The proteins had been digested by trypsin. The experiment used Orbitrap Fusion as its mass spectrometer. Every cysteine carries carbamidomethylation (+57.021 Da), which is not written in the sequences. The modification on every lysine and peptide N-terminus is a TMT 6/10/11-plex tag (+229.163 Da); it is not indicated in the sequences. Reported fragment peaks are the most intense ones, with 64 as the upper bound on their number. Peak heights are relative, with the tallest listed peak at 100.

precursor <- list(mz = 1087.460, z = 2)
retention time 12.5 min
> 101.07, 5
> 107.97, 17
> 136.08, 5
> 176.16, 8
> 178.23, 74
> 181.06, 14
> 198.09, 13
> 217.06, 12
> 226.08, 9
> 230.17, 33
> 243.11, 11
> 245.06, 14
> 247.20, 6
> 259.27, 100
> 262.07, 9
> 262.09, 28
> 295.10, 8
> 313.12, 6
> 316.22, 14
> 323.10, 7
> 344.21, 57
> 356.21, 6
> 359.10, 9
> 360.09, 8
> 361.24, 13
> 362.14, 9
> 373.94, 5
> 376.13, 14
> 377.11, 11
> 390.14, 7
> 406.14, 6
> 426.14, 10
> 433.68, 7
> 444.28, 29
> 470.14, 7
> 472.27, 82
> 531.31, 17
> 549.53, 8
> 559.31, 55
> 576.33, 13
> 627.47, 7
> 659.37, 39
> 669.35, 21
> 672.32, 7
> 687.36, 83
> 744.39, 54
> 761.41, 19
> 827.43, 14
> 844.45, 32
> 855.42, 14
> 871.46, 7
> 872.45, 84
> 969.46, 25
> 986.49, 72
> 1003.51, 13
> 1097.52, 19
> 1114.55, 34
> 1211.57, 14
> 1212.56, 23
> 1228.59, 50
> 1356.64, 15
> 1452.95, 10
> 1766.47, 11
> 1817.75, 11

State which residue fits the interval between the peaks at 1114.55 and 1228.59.
The spacing of 114.04 matches asparagine (N), whose residue mass is 114.04.

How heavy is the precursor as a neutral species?
Multiplying (m/z − 1.00728) by 2 gives a neutral mass of 2172.905 Da.

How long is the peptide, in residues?
16 residues long.

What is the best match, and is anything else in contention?
NQSQGQNQNQM[Oxidation]NNM[Oxidation]NY (99%)

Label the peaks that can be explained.
b1 +N = 344.21, b2 +Q = 472.27, b3 +S = 559.31, b4 +Q = 687.36, b5 +G = 744.39, b6 +Q = 872.45, b7 +N = 986.49, b8 +Q = 1114.55, b9 +N = 1228.59, y3-NH3 = 426.14, b4-H2O = 669.35, b6-NH3 = 855.42, b7-NH3 = 969.46, b8-NH3 = 1097.52, b9-NH3 = 1211.57, a1 = 316.22, a2 = 444.28, a3 = 531.31, a4 = 659.37, a6 = 844.45, int. QN = 243.11, int. M[Oxidation]N = 262.09, int. M[Oxidation]NN = 376.13, immonium Q = 101.07, immonium Y = 136.08, intact tag = 230.17